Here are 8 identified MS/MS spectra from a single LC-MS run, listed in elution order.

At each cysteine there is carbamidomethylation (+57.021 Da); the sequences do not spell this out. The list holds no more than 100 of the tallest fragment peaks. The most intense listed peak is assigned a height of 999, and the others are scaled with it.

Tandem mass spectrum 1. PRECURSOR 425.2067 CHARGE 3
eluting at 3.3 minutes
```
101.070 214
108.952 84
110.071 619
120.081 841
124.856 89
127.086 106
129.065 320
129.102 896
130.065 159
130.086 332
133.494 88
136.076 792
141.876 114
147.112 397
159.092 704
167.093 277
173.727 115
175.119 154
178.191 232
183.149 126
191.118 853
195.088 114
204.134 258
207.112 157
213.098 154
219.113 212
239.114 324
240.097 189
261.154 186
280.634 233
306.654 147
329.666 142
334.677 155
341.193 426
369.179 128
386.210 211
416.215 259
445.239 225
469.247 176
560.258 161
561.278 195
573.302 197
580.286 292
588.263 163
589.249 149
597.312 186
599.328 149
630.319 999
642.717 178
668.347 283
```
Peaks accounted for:
147.112: y1 +K
204.134: y2 +G
341.193: y3 +H
469.247: y4 +Q
597.312: y5 +Q
668.347: y6 +A
334.677: y6²⁺
416.215: y7²⁺ +Y
129.102: y1-H2O
130.086: y1-NH3
580.286: y5-NH3
239.114: b2-H2O
240.097: b2-NH3
588.263: b4-H2O
589.249: b4-NH3
101.070: a1
167.093: int HG-CO
195.088: int HG
110.071: imm. H
136.076: imm. Y
159.092: imm. W
Proposed sequence: QQWYAQQHGK
P(correct): 0.99
Runners-up: none found

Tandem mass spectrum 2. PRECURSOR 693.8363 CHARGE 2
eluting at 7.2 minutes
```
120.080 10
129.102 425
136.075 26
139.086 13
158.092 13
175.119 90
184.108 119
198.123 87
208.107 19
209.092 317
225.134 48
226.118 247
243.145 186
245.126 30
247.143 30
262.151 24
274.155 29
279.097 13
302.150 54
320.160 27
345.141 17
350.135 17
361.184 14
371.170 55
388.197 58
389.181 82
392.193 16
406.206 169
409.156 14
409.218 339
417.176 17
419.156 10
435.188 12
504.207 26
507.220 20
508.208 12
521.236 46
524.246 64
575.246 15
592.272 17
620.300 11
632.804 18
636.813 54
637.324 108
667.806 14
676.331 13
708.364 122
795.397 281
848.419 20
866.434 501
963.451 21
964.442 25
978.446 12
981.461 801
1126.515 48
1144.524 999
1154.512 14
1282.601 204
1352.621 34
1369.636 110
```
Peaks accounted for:
175.119: y1 +R
262.151: y2 +S
409.218: y3 +F
524.246: y4 +D
637.324: y5 +I
708.364: y6 +A
795.397: y7 +S
866.434: y8 +A
981.461: y9 +D
1144.524: y10 +Y
636.813: y11²⁺ +K
243.145: b2 +NK
406.206: b3 +Y
521.236: b4 +D
592.272: b5 +A
978.446: b9
158.092: y1-NH3
245.126: y2-NH3
392.193: y3-NH3
507.220: y4-NH3
620.300: y5-NH3
848.419: y8-H2O
963.451: y9-H2O
964.442: y9-NH3
1126.515: y10-H2O
225.134: b2-H2O
226.118: b2-NH3
388.197: b3-H2O
389.181: b3-NH3
504.207: b4-NH3
575.246: b5-NH3
279.097: int YD
345.141: int DASA
350.135: int YDA
120.080: imm. F
136.075: imm. Y
Proposed sequence: NKYDASAIDFSR
P(correct): 0.99
Runners-up: none found

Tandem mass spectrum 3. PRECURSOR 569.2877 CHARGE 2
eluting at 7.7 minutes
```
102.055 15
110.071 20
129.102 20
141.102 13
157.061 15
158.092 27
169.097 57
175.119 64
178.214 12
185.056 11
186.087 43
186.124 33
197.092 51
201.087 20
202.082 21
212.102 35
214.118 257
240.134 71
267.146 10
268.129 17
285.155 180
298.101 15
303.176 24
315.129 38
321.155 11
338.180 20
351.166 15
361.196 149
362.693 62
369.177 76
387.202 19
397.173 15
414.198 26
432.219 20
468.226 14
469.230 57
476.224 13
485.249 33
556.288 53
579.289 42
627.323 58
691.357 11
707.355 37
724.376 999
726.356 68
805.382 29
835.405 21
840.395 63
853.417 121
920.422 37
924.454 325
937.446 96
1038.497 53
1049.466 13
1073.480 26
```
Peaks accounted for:
175.119: y1 +R
338.180: y2 +Y
485.249: y3 +F
556.288: y4 +A
627.323: y5 +A
724.376: y6 +P
362.693: y6²⁺
853.417: y7 +E
924.454: y8 +A
1038.497: y9 +N
214.118: b2 +VN
285.155: b3 +A
414.198: b4 +E
158.092: y1-NH3
321.155: y2-NH3
468.226: y3-NH3
707.355: y6-NH3
835.405: y7-H2O
197.092: b2-NH3
267.146: b3-H2O
268.129: b3-NH3
397.173: b4-NH3
186.124: a2
141.102: int PA-CO
169.097: int PA
186.087: int NA
201.087: int AE
240.134: int PAA
315.129: int NAE
369.177: int AEPA
387.202: int PAAF
102.055: imm. E
Proposed sequence: VNAEPAAFYR
P(correct): 0.99
Runners-up: none found

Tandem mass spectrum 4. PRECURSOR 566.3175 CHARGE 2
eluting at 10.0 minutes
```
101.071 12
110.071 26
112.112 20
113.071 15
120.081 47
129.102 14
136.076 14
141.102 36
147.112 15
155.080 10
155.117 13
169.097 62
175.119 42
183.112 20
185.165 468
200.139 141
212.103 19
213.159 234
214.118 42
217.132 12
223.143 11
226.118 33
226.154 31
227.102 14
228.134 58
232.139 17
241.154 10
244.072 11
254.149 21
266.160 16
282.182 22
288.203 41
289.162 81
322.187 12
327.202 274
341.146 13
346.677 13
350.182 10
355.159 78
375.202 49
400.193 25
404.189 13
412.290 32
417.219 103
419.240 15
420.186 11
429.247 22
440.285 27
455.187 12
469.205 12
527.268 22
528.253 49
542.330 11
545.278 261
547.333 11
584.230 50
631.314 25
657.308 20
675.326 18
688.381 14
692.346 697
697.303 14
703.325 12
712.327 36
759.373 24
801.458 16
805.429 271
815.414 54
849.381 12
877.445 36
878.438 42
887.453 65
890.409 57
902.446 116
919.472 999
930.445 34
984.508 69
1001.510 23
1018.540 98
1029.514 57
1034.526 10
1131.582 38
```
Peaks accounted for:
175.119: y1 +R
232.139: y2 +G
289.162: y3 +G
417.219: y4 +Q
545.278: y5 +Q
692.346: y6 +F
346.677: y6²⁺
805.429: y7 +L
919.472: y8 +N
1018.540: y9 +V
213.159: b2 +LV
327.202: b3 +N
440.285: b4 +L
400.193: y4-NH3
528.253: y5-NH3
675.326: y6-NH3
902.446: y8-NH3
1001.510: y9-NH3
185.165: a2
412.290: a4
200.139: int NL-CO
214.118: int VN
228.134: int NL
375.202: int NLF
404.189: int FQQ
101.071: imm. Q
120.081: imm. F
Proposed sequence: LVNLFQQGGR
P(correct): 0.99
Runners-up: none found

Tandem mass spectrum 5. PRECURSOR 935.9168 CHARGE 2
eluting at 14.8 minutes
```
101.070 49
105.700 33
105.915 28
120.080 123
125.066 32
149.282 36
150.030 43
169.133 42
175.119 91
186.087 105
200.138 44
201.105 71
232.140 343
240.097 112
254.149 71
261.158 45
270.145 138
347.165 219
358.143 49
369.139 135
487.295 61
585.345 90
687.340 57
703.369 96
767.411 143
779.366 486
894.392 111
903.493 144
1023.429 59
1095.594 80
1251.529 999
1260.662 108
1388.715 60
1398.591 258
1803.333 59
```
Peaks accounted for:
175.119: y1 +R
232.140: y2 +G
347.165: y3 +D
779.366: y7
894.392: y8 +D
1023.429: y9 +E
1251.529: y11 +PM
1398.591: y12 +F
186.087: b2 +GQ
261.158: int LF
358.143: int PME
101.070: imm. Q
120.080: imm. F
Proposed sequence: GQSSLFPMEDGFLDDGR
P(correct): 0.99
Runners-up: none found

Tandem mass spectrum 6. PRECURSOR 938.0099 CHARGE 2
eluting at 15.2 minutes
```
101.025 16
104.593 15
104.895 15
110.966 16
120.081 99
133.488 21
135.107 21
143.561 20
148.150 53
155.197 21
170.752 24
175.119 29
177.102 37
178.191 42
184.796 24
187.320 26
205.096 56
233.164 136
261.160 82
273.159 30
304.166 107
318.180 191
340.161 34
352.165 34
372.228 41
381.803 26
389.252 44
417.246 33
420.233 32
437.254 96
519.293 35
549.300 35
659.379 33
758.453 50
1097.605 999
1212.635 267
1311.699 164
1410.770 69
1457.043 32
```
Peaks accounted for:
175.119: y1 +R
659.379: y6
758.453: y7 +V
1097.605: y10 +PNQ
549.300: y10²⁺
1212.635: y11 +D
1311.699: y12 +V
1410.770: y13 +V
261.160: b2 +FL
318.180: b3 +G
233.164: a2
177.102: int GF-CO
205.096: int GF
304.166: int GFV
340.161: int PNQ
417.246: int LGFV
120.081: imm. F
Proposed sequence: FLGFVVDPNQVNVAVTR
P(correct): 0.99
Runners-up: none found

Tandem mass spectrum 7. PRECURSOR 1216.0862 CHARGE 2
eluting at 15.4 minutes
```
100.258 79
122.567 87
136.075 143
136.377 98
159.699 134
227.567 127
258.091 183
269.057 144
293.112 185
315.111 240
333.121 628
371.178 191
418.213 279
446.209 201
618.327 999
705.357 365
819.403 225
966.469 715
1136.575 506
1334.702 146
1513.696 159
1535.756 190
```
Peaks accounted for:
618.327: y5
705.357: y6 +S
819.403: y7 +N
966.469: y8 +F
1136.575: y10 +GI
333.121: b3 +MSN
446.209: b4 +I
315.111: b3-H2O
418.213: a4
258.091: int PC
293.112: int YE
136.075: imm. Y
Proposed sequence: MSNIYESAANTLGIFNSPCLTK
P(correct): 0.90
Runners-up: none found

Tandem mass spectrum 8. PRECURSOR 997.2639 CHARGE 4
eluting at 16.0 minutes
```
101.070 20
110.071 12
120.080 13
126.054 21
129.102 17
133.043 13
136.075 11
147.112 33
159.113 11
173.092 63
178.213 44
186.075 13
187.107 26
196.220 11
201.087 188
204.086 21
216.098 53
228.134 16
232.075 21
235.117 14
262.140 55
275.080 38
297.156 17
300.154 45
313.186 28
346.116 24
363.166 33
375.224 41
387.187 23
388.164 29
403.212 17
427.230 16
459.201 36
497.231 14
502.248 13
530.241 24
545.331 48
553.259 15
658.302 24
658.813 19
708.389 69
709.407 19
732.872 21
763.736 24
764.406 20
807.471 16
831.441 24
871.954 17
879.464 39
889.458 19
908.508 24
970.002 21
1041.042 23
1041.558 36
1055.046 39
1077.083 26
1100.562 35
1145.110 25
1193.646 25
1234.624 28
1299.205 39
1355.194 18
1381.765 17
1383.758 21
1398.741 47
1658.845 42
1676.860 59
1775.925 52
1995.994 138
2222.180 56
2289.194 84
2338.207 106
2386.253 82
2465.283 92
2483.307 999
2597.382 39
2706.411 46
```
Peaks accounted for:
147.112: y1 +K
262.140: y2 +D
375.224: y3 +L
545.331: y5 +GL
708.389: y6 +Y
807.471: y7 +V
908.508: y8 +T
1383.758: y12
1041.042: y18²⁺
2289.194: y20 +HA
1145.110: y20²⁺
763.736: y20³⁺
2386.253: y21 +P
1193.646: y21²⁺
2483.307: y22 +P
201.087: b2 +AE
300.154: b3 +V
387.187: b4 +S
129.102: y1-H2O
2465.283: y22-H2O
2706.411: y24-H2O
497.231: b5-H2O
173.092: a2
159.113: int VS-CO
187.107: int VS
216.098: int SQ
228.134: int NL
232.075: int AC
235.117: int PH
275.080: int CN
313.186: int LAQ
346.116: int ACN
363.166: int SQF
388.164: int CNL
403.212: int PPHA
427.230: int NLAQ
459.201: int ACNL
101.070: imm. Q
110.071: imm. H
120.080: imm. F
133.043: imm. C(cam)
136.075: imm. Y
Proposed sequence: AEVSQFAACNLAQIPPHAVMVRPDTNIFTVYGLLDK
P(correct): 0.90
Runners-up: none found

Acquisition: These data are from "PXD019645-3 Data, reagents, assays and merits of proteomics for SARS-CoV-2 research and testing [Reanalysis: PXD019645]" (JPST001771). Digestion: trypsin. Source instrument: Orbitrap Fusion Lumos.